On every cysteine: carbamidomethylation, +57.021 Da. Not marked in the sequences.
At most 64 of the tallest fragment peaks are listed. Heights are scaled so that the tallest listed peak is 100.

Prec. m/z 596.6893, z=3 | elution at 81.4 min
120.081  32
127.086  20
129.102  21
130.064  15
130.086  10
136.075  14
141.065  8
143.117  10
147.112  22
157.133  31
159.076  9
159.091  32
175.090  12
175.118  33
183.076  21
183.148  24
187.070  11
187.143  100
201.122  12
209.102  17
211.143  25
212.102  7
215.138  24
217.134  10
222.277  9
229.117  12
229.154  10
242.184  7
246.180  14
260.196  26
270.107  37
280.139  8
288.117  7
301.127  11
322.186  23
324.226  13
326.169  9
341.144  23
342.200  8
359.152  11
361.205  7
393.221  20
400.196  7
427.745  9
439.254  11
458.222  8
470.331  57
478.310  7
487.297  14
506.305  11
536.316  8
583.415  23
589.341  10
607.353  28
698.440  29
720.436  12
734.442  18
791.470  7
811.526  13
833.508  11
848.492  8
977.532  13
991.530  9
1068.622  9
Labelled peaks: 147.112: y1 +K; 260.196: y2 +L; 187.143: y3 2+ +I; 470.331: y4 +P; 583.415: y5 +L; 698.440: y6 +D; 811.526: y7 +L; 1068.622: y10 +AGE; 215.138: b2 +TL; 536.316: b5 +LAH; 607.353: b6 +A; 720.436: b7 +I; 791.470: b8 +A; 848.492: b9 +G; 977.532: b10 +E; 129.102: y1-H2O; 130.086: y1-NH3; 242.184: y2-H2O; 589.341: b6-H2O; 280.139: internal AHA; 322.186: internal LAH; 324.226: internal LPI; 326.169: internal DLP; 342.200: internal LDL; 393.221: internal LAHA; 439.254: internal LDLP
What it could be: {"TLLAHAIAGELDLPILK": "99%"}
PTMs: none
Formula: C83H142N20O23
Calculated mass: 1787.0557 Da
Explained intensity: 47%
Bonds covered: 13 of 16
From protein: Nuclear valosin-containing protein-like (Nvl, Q9DBY8)
Location: 311-327
Neutral mass: 1787.046 Da
Order not fixed by the main ion series: T1-L2, L3-H5

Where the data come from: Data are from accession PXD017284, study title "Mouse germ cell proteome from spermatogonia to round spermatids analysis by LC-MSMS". Sample from Mus musculus. Digestion of the proteins employed trypsin. Spectra were recorded on Q Exactive HF using HCD fragmentation.